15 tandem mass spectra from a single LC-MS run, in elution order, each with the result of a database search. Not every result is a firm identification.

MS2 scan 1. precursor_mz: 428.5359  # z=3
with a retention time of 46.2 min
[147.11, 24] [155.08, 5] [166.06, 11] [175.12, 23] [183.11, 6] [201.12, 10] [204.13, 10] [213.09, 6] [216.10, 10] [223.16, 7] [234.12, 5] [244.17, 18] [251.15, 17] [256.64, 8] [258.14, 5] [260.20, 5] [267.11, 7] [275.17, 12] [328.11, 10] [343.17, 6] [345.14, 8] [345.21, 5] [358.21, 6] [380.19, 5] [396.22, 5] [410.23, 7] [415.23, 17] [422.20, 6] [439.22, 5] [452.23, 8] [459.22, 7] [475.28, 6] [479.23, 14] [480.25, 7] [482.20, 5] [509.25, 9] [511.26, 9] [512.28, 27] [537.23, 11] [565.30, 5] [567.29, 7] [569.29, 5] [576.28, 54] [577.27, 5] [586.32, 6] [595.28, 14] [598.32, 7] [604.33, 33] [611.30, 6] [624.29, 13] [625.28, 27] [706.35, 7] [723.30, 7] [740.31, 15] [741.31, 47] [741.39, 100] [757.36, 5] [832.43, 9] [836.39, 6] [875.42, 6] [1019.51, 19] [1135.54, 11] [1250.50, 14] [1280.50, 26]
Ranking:
1. KIGFDGEDM(ox)QK (confidence 0.90)
Mass error: -0.4 ppm; Matched intensity: 8%; Residues the ladder does not order: K1-D5, G6-E7
Annotation: 147.11 (y1), 258.14 (y2-NH3), 275.17 (y2), 358.21 (y3-CH4SO), 422.20 (y3), 537.23 (y4), 723.30 (y6)
Probably co-isolated: IHETNLK (2+, m/z 427.74): 251.15 (b2), 260.20 (y2), 380.19 (b3), 475.28 (y4), 595.28 (b5), 604.33 (y5), 741.39 (y6)

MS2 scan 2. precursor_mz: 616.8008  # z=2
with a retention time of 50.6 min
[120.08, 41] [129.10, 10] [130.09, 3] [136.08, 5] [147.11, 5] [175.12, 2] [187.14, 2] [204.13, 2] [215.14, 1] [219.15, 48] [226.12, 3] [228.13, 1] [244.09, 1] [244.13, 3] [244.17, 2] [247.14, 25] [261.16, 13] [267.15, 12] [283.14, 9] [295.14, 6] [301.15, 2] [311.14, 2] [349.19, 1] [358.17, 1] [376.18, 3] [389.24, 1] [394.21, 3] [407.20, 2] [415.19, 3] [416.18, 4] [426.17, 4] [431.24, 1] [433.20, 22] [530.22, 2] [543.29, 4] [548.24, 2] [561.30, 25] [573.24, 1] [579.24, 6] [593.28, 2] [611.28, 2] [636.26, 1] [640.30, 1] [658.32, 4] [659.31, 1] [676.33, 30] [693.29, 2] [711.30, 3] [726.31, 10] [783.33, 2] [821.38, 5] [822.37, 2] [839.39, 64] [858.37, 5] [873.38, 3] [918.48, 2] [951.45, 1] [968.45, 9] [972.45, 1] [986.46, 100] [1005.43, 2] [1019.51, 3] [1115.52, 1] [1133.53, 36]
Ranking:
1. VFFYDKGDGGK (confidence 0.99)
Mass error: -0.2 ppm; Matched intensity: 89%; Protein match: Cytosol aminopeptidase domain-containing protein (g.27273, A0A1B6GLC1); Residues the ladder does not order: none
Annotation: 120.08 (F immonium), 129.10 (y1-H2O), 130.09 (y1-NH3), 136.08 (Y immonium), 147.11 (y1), 204.13 (y2), 219.15 (a2), 244.13 (y3-NH3), 247.14 (b2), 261.16 (y3), 267.15 (internal FF-CO), 283.14 (internal FY-CO), 295.14 (internal FF), 301.15 (internal DKG), 311.14 (internal FY), 358.17 (y4-H2O), 376.18 (y4), 394.21 (b3), 407.20 (internal YDK), 415.19 (y5-H2O), 416.18 (y5-NH3), 426.17 (internal FYD), 433.20 (y5), 543.29 (y6-H2O), 561.30 (y6), 573.24 (internal FFYD), 658.32 (y7-H2O), 659.31 (y7-NH3), 676.33 (y7), 821.38 (y8-H2O), 839.39 (y8), 968.45 (y9-H2O), 972.45 (b8), 986.46 (y9), 1115.52 (y10-H2O), 1133.53 (y10)

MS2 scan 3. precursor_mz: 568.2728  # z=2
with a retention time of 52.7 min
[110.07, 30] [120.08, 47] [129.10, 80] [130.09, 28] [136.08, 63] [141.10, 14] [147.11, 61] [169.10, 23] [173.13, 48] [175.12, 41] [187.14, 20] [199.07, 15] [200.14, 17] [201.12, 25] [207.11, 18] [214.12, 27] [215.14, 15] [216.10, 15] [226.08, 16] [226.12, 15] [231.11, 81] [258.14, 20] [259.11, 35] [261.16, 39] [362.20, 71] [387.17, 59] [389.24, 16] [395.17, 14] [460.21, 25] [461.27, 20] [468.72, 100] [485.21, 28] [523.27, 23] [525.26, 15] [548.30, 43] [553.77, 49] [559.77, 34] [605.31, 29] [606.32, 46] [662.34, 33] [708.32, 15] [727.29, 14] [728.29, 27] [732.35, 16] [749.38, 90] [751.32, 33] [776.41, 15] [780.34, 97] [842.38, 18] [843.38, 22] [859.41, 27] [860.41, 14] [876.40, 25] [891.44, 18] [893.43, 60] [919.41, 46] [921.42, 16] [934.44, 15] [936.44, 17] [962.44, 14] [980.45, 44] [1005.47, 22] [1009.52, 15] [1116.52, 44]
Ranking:
1. (pyro)-QFQSNSVTNK (confidence 0.99)
Mass error: +0.4 ppm; Matched intensity: 34%; Protein match: Uncharacterized protein (g.24733, A0A1B6GIP3); Residues the ladder does not order: Q1-F2
Annotation: 120.08 (F immonium), 129.10 (y1-H2O), 130.09 (y1-NH3), 147.11 (y1), 231.11 (a2), 259.11 (b2), 261.16 (y2), 362.20 (y3), 387.17 (b3), 461.27 (y4), 548.30 (y5), 662.34 (y6), 732.35 (y7-NH3), 749.38 (y7), 860.41 (y8-NH3)

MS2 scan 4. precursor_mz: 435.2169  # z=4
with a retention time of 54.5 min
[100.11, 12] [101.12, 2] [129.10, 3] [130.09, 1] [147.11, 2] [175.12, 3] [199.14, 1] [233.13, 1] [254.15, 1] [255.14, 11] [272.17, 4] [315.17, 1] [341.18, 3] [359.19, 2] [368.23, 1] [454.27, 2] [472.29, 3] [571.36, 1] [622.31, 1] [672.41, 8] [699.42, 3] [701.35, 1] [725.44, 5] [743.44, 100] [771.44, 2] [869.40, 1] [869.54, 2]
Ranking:
1. IEKEDESLTAYHFR (confidence 0.60)
Annotation: 175.12 (y1), 622.31 (y4)

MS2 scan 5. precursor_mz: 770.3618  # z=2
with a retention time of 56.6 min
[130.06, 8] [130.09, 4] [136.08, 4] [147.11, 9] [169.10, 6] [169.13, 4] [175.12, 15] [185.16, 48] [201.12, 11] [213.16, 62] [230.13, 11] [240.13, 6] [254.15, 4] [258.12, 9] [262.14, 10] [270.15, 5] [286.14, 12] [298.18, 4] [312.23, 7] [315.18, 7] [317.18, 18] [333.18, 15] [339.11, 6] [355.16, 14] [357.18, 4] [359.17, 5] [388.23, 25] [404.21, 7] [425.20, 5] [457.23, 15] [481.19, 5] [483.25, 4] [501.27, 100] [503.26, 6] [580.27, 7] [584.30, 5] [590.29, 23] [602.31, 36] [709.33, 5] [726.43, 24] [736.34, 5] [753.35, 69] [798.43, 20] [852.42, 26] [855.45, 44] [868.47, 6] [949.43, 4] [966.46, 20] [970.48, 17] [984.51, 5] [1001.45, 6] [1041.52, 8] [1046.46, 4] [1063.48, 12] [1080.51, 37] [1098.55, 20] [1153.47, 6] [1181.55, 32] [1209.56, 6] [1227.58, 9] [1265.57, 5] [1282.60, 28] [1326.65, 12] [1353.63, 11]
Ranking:
1. WATTNNVYSDNVR (confidence 0.99)
Mass error: -1.5 ppm; Matched intensity: 35%; Residues the ladder does not order: N11-V12
Annotation: 136.08 (Y immonium), 175.12 (y1), 230.13 (a2), 258.12 (b2), 359.17 (b3), 388.23 (y3), 503.26 (y4), 590.29 (y5), 753.35 (y6), 852.42 (y7), 949.43 (y8-NH3), 966.46 (y8), 1063.48 (y9-NH3), 1080.51 (y9), 1181.55 (y10), 1265.57 (y11-NH3), 1282.60 (y11), 1353.63 (y12)
Probably co-isolated: IVVEGANGPVTPAADK (2+, m/z 769.41): 147.11 (y1), 213.16 (b2), 262.14 (y2), 312.23 (b3), 333.18 (y3), 404.21 (y4), 501.27 (y5), 602.31 (y6), 798.43 (y8), 855.45 (y9)

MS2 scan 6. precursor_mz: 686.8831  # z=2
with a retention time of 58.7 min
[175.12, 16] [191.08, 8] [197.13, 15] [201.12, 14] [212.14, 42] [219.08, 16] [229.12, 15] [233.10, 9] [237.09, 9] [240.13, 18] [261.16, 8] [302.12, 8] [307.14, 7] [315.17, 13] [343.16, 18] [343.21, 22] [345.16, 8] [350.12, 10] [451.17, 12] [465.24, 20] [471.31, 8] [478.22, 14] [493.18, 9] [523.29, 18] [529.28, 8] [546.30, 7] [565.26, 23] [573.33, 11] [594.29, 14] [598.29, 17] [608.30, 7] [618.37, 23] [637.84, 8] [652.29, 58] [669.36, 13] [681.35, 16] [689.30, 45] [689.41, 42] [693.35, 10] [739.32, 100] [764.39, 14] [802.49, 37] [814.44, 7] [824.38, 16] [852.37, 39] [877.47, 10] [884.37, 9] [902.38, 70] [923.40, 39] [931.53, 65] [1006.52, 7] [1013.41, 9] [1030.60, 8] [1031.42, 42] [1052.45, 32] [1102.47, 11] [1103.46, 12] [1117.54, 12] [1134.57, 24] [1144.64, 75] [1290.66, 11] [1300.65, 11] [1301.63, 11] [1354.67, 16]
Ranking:
1. VEGGVEIAFKPAR (confidence 0.99)
Mass error: +0.4 ppm; Matched intensity: 26%; Protein match: Aconitase/3-isopropylmalate dehydratase large subunit alpha/beta/alpha domain-containing protein (g.43138, A0A1B6F9A5); Residues the ladder does not order: V1-E2, P11-A12
Annotation: 175.12 (y1), 201.12 (a2), 229.12 (b2), 343.16 (b4), 343.21 (y3), 471.31 (y4), 618.37 (y5), 689.41 (y6), 802.49 (y7), 931.53 (y8), 1030.60 (y9), 1144.64 (y11)

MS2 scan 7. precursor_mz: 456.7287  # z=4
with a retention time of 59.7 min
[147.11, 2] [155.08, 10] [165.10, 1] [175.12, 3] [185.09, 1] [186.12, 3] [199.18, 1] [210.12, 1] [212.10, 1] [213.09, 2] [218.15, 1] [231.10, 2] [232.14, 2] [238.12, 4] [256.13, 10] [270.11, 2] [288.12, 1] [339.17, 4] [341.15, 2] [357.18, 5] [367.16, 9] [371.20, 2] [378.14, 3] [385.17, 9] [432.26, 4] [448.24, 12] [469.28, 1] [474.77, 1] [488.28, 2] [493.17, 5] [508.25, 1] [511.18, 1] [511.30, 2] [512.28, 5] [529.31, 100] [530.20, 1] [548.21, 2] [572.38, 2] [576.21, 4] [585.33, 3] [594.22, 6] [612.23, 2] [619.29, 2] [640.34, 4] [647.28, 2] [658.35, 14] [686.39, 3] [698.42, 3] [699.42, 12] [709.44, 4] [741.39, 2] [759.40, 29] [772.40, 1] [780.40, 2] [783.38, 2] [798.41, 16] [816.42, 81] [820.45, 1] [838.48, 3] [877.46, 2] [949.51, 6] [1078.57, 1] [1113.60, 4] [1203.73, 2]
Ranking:
1. EEHDTVFQEHLQLAK (confidence 0.90)
Mass error: +0.4 ppm; Matched intensity: 9%; Protein match: Uncharacterized protein (g.10496, A0A1B6FNT3); Residues the ladder does not order: E1-D4, F7-Q8, L11-L13, A14-K15
Annotation: 218.15 (y2), 231.10 (a2), 378.14 (b3-H2O), 474.77 (y8-H2O++), 493.17 (b4-H2O), 511.18 (b4), 572.38 (y5), 594.22 (b5-H2O), 612.23 (b5), 709.44 (y6), 838.48 (y7), 949.51 (y8-NH3), 1113.60 (y9)

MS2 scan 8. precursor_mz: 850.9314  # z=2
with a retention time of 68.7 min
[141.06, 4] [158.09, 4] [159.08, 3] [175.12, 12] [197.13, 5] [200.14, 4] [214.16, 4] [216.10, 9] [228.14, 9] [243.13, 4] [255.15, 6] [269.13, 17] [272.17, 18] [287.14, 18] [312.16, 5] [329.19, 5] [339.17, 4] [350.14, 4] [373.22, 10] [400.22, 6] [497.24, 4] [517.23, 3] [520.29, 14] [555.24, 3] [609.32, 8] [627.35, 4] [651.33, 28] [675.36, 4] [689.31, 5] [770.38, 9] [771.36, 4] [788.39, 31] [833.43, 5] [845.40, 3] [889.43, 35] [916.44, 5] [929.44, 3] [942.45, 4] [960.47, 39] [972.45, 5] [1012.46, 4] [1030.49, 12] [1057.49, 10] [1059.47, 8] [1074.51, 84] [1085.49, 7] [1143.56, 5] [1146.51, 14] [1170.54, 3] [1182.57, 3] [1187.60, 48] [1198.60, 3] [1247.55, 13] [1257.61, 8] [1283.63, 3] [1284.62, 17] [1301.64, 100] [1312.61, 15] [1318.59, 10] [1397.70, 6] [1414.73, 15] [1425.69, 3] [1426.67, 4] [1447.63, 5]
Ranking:
1. ASQINLNATHMFTPR (confidence 0.99)
Mass error: +1.1 ppm; Matched intensity: 76%; Protein match: Aldehyde oxidase/xanthine dehydrogenase second molybdopterin binding domain-containing protein (g.35123, A0A1B6FMU0); Residues the ladder does not order: A1-S2
Annotation: 141.06 (b2-H2O), 158.09 (y1-NH3), 159.08 (b2), 175.12 (y1), 200.14 (internal IN-CO), 216.10 (internal SQ), 228.14 (internal IN), 255.15 (y2-NH3), 269.13 (b3-H2O), 272.17 (y2), 287.14 (b3), 373.22 (y3), 400.22 (b4), 497.24 (b5-NH3), 517.23 (internal THMF), 520.29 (y4), 609.32 (b6-H2O), 627.35 (b6), 651.33 (y5), 770.38 (y6-H2O), 771.36 (y6-NH3), 788.39 (y6), 889.43 (y7), 942.45 (y8-H2O), 960.47 (y8), 1057.49 (y9-NH3), 1074.51 (y9), 1187.60 (y10), 1283.63 (y11-H2O), 1284.62 (y11-NH3), 1301.64 (y11), 1397.70 (y12-NH3), 1414.73 (y12)

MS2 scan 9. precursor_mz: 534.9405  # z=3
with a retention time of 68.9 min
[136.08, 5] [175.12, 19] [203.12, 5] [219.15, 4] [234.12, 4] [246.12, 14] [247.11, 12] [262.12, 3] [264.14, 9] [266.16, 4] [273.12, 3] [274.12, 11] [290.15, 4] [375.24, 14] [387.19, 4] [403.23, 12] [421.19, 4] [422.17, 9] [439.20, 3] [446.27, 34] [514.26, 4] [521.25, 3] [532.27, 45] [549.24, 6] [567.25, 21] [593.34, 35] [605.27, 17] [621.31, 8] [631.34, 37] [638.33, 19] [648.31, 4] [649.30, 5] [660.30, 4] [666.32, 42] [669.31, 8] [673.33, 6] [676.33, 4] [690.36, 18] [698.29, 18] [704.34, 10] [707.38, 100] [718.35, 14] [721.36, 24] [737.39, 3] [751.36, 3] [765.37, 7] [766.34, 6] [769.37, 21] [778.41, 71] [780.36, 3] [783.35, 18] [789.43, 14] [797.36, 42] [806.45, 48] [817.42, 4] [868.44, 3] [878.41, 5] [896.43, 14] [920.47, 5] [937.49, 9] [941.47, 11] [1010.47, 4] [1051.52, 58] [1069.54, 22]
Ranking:
1. HKDADVMVNFASLR (confidence 0.99)
Mass error: +0.8 ppm; Matched intensity: 48%; Residues the ladder does not order: H1-K2, D3-D5, S12-L13
Annotation: 175.12 (y1), 234.12 (internal NF-CO), 262.12 (internal NF), 266.16 (b2), 375.24 (y3), 446.27 (y4), 549.24 (b5-H2O), 567.25 (b5), 593.34 (y5), 638.33 (a6), 648.31 (b6-H2O), 666.32 (b6), 690.36 (y6-NH3), 707.38 (y6), 769.37 (a7), 789.43 (y7-NH3), 797.36 (b7), 806.45 (y7), 878.41 (b8-H2O), 896.43 (b8), 920.47 (y8-NH3), 937.49 (y8), 1010.47 (b9)
Probably co-isolated: QYFVEIDR (2+, m/z 535.27): 290.15 (y2), 403.23 (y3), 439.20 (b3), 532.27 (y4), 631.34 (y5), 778.41 (y6), 941.47 (y7)

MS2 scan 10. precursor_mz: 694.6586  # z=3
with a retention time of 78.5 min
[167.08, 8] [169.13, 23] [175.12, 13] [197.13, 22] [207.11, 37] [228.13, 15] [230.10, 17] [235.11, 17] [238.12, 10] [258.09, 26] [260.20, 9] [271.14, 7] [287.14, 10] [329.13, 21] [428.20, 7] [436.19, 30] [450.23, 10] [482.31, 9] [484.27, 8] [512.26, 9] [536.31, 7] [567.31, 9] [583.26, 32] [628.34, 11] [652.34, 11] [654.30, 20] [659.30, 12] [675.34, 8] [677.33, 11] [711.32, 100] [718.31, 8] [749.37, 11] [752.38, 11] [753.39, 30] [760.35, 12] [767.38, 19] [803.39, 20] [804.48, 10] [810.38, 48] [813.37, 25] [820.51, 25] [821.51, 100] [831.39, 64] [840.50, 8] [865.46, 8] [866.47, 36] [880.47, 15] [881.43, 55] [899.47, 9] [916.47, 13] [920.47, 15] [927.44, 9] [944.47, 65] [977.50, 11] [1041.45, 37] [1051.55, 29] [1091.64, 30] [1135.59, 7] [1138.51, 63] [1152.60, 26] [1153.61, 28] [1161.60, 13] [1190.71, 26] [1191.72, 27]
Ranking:
1. LNFHM(ox)TALPC(cam)AVGAFC(cam)EK (confidence 0.99)
Mass error: +0.3 ppm; Matched intensity: 51%; Residues the ladder does not order: L1-N2, F3-H4, C16-K18
Annotation: 228.13 (b2), 230.10 (internal PC(cam)-CO), 258.09 (internal PC(cam)), 329.13 (internal PC(cam)A), 428.20 (internal PC(cam)AV), 436.19 (y3), 484.27 (a4), 512.26 (b4), 583.26 (y4), 654.30 (y5), 659.30 (b5), 677.33 (b12-H2O++), 711.32 (y6), 760.35 (b6), 803.39 (a7), 810.38 (y7), 813.37 (b7-H2O), 831.39 (b7), 880.47 (b8-CH4SO), 881.43 (y8), 916.47 (a8), 927.44 (b8-NH3), 944.47 (b8), 1041.45 (y9), 1138.51 (y10)

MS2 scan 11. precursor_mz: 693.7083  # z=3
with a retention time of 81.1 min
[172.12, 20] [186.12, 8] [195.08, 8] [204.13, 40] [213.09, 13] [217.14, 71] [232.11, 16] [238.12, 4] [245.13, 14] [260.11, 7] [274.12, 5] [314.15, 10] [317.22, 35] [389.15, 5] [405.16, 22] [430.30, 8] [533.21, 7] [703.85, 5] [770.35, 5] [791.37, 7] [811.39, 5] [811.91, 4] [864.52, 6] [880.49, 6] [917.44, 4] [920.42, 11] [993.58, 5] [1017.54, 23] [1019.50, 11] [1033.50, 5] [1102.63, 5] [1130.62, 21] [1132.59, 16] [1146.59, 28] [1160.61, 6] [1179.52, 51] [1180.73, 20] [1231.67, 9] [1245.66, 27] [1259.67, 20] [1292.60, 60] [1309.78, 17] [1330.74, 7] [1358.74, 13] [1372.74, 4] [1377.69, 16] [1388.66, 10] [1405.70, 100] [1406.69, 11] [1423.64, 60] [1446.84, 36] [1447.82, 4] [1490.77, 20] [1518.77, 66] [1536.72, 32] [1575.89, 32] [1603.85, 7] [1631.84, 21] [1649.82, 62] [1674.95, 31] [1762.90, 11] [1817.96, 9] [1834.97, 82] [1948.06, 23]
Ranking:
1. MLC(cam)VEHEGVRPDILILGK (confidence 0.99)
Mass error: +0.7 ppm; Matched intensity: 50%; Residues the ladder does not order: G8-D12, G17-K18
Annotation: 186.12 (y2-H2O), 204.13 (y2), 213.09 (internal PD), 217.14 (a2), 232.11 (internal C(cam)V-CO), 245.13 (b2), 260.11 (internal C(cam)V), 274.12 (internal LC(cam)), 317.22 (y3), 389.15 (internal C(cam)VE), 405.16 (b3), 430.30 (y4), 1180.73 (y11), 1309.78 (y12), 1423.64 (b12), 1446.84 (y13), 1536.72 (b13), 1575.89 (y14), 1649.82 (b14), 1674.95 (y15), 1762.90 (b15), 1817.96 (y16-NH3), 1834.97 (y16), 1948.06 (y17)

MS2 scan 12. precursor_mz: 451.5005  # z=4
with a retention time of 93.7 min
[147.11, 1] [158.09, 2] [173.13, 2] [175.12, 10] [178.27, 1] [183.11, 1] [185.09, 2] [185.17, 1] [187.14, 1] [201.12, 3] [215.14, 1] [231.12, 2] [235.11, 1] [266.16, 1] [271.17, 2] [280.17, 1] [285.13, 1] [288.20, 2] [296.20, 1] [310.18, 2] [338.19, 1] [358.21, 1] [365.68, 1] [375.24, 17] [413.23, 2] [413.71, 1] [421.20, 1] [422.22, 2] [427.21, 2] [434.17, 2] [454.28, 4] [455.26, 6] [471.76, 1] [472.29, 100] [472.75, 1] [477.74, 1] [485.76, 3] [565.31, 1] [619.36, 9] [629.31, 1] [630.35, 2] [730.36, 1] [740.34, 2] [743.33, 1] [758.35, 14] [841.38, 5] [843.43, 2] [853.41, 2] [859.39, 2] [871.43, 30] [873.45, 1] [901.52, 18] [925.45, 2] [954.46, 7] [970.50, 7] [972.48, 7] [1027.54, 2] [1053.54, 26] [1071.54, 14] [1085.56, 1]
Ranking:
1. KHFSEELVTLFPSIR (confidence 0.99)
Mass error: +0.1 ppm; Matched intensity: 79%; Protein match: MICOS complex subunit MIC60 (g.36590, A0A1B6F2J6); Residues the ladder does not order: K1-H2, S4-E5
Annotation: 158.09 (y1-NH3), 173.13 (internal VT-CO), 175.12 (y1), 183.11 (internal VT-H2O), 185.09 (internal PS), 187.14 (internal TL-CO), 201.12 (internal VT), 215.14 (internal TL), 235.11 (internal FS), 266.16 (b2), 271.17 (y2-NH3), 285.13 (internal HF), 288.20 (y2), 310.18 (y5++), 358.21 (y3-NH3), 375.24 (y3), 413.23 (b3), 427.21 (b7-H2O++), 454.28 (y4-H2O), 455.26 (y4-NH3), 472.29 (y4), 485.76 (b8++), 619.36 (y5), 629.31 (b5), 740.34 (b6-H2O), 758.35 (b6), 853.41 (b7-H2O), 871.43 (b7), 970.50 (b8), 1053.54 (b9-H2O), 1071.54 (b9)

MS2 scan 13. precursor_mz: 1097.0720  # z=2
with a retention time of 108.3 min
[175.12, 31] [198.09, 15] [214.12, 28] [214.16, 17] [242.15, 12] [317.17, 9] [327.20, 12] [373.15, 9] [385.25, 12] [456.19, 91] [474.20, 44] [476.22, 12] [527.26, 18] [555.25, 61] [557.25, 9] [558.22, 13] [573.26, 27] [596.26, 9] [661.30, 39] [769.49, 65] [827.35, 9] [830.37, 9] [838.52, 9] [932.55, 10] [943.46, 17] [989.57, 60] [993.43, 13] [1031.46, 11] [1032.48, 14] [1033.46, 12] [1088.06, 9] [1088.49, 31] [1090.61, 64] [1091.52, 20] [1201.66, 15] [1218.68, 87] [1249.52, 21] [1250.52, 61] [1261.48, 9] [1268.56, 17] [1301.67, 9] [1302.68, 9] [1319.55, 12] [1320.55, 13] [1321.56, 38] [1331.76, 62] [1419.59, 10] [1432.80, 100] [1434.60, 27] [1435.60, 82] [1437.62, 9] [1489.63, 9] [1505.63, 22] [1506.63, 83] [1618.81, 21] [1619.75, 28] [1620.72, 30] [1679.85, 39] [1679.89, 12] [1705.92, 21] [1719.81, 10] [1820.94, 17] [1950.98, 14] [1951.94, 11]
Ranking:
1. QIMDSWTLQTGYPVLSVVR (confidence 0.99)
Mass error: -0.2 ppm; Matched intensity: 30%; Protein match: Aminopeptidase (g.27940, A0A1B6GC72); Residues the ladder does not order: Q1-I2, S5-W6, Q9-T10, P13-V18
Annotation: 175.12 (y1), 214.16 (a2), 242.15 (b2), 558.22 (b5-NH3), 769.49 (y7), 932.55 (y8), 989.57 (y9), 1088.06 (parent-H2O++), 1201.66 (y11-NH3), 1218.68 (y11), 1331.76 (y12), 1432.80 (y13), 1705.92 (y15), 1820.94 (y16)

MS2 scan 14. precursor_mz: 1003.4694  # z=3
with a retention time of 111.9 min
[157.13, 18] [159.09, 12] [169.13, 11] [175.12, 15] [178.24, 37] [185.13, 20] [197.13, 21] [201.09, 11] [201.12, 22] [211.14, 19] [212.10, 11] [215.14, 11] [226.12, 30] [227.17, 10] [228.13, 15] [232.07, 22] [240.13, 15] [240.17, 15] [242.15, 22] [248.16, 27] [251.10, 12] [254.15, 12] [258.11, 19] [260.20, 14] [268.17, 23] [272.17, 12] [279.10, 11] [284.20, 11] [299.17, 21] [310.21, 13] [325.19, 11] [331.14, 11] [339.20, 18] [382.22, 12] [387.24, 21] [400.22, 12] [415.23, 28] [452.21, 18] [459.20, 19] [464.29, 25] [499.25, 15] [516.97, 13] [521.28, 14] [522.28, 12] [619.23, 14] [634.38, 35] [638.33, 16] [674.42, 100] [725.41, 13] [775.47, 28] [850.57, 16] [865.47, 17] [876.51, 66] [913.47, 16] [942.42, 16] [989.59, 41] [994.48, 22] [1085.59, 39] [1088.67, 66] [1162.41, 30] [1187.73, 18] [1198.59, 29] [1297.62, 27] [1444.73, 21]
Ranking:
1. AC(cam)VQC(cam)TEDESYEADYVVITTPLGFLK (confidence 0.90)
Mass error: +1.1 ppm; Matched intensity: 37%; Protein match: Amine oxidase domain-containing protein (g.28406, A0A1B6GBZ3); Residues the ladder does not order: A1-C2, T6-Y15, P21-L22, G23-F24, L25-K26
Annotation: 232.07 (b2), 260.20 (y2), 268.17 (internal PLG), 331.14 (b3), 415.23 (internal PLGF), 459.20 (b4), 464.29 (y4), 619.23 (b5), 674.42 (y6), 775.47 (y7), 876.51 (y8), 989.59 (y9), 1088.67 (y10), 1162.41 (b10-H2O), 1187.73 (y11)

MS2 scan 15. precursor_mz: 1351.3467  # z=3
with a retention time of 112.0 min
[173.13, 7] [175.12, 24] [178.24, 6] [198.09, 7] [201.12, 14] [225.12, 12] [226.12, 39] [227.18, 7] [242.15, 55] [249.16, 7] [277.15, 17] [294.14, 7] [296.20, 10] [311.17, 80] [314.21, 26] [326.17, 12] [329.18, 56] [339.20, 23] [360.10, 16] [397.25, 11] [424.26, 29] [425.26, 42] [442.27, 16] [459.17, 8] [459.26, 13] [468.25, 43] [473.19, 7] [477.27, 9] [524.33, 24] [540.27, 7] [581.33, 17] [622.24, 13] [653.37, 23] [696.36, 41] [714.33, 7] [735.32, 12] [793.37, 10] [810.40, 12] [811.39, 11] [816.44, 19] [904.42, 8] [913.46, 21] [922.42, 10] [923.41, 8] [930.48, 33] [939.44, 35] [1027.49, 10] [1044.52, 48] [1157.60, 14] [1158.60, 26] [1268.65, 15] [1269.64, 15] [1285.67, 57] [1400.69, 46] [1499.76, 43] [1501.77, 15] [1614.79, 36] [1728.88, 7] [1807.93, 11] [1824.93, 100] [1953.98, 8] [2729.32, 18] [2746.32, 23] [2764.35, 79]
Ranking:
1. LQSILYVDEDIPQLELDNEPIDVDQLNNYEVLHR (confidence 0.99)
Mass error: +3.0 ppm; Matched intensity: 78%; Protein match: MICOS complex subunit MIC60 (g.31309, A0A1B6GI26); Residues the ladder does not order: L1-Q2, L5-N18, P20-I21, L32-H33
Annotation: 173.13 (internal SI-CO), 175.12 (y1), 201.12 (internal SI), 225.12 (b2-NH3), 226.12 (internal PQ), 227.18 (internal IL), 242.15 (b2), 249.16 (internal LY-CO), 277.15 (internal LY), 296.20 (internal SIL-H2O), 311.17 (b3-H2O), 314.21 (internal SIL), 326.17 (internal DIP), 329.18 (b3), 339.20 (internal IPQ), 360.10 (internal DED), 424.26 (b4-H2O), 425.26 (y3), 442.27 (b4), 459.17 (internal VDED), 468.25 (internal PQLE), 473.19 (internal DEDI), 477.27 (internal SILY), 524.33 (y4), 540.27 (internal PIDVD), 581.33 (internal PQLEL), 653.37 (y5), 696.36 (internal PQLELD), 816.44 (y6), 913.46 (y7-NH3), 930.48 (y7), 1027.49 (y8-NH3), 1044.52 (y8), 1157.60 (y9), 1268.65 (y10-NH3), 1269.64 (y10-NH3 isotope), 1285.67 (y10), 1400.69 (y11), 1499.76 (y12), 1614.79 (y13), 1824.93 (y15), 1953.98 (y16), 2746.32 (y23-NH3)

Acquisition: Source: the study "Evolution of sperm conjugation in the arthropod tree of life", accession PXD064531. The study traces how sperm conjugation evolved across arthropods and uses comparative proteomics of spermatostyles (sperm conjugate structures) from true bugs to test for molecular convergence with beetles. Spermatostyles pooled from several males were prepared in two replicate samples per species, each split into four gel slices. The sample: organism: Cuerna striata; material: spermatostyles (pooled from several males); extract: SDS-PAGE gel slice, in-gel tryptic digest; fraction: gel slice 2. Protease: trypsin. Note that the instrument was Orbitrap Fusion Lumos.